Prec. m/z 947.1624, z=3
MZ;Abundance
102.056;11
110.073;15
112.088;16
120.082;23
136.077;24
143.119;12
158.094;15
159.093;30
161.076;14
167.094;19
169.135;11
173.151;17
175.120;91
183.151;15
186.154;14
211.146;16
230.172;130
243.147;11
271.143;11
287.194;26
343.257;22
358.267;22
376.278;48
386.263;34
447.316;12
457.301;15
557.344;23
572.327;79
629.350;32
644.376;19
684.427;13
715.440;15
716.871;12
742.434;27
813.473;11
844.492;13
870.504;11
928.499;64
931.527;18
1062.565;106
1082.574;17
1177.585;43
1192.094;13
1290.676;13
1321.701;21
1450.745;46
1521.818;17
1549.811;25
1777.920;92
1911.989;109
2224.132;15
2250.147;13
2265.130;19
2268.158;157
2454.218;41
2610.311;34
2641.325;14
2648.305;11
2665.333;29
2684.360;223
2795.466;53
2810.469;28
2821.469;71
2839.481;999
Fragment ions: -
Top candidate: unidentified

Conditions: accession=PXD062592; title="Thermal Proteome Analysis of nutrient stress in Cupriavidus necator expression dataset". Organism: Cupriavidus necator H16. Experimental condition: strain: H16; material: cells. The digest was prepared with trypsin. Instrument used: Q Exactive. Peaks come from MaxQuant's processed lists, in which most multiply charged fragments are given as 1+.